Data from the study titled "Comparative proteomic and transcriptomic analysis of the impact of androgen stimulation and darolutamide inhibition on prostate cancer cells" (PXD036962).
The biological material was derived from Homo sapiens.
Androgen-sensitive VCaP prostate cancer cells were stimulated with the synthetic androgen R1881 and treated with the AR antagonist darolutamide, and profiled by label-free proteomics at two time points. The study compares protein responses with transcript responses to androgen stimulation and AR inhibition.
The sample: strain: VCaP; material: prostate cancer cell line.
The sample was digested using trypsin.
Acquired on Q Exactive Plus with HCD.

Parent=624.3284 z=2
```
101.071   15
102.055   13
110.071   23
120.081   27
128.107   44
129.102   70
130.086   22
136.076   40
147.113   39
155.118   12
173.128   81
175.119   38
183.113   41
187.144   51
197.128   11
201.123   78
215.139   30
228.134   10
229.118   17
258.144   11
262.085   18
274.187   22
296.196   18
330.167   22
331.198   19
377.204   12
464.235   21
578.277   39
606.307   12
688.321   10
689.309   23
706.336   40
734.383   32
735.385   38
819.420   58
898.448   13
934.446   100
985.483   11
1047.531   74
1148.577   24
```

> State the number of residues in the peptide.
Length: 11 residues.

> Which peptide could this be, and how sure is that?
VTLDLQNSTEK (99%)

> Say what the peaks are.
101.071: imm(Q)
102.055: imm(E)
129.102: y1-H2O
130.086: y1-NH3
147.113: y1
173.128: a2
183.113: b2-H2O
187.144: TL-CO internal
197.128: TL-H2O internal
201.123: b2
215.139: TL internal
229.118: LD internal
258.144: y2-H2O
296.196: b3-H2O
330.167: TLD internal
377.204: y3
464.235: y4
578.277: y5
688.321: y6-H2O
689.309: y6-NH3
706.336: y6
819.420: y7
934.446: y8
1047.531: y9
1148.577: y10

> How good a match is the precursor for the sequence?
The error is +1.4 ppm, given a calculated m/z of 624.3275.

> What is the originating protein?
Huntingtin (HTT, P42858), residues 1252 to 1262.

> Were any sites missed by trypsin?
No, none.

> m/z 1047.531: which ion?
Peak m/z 1047.531 -> y9: the last 9 residues (LDLQNSTEK), charge 1+.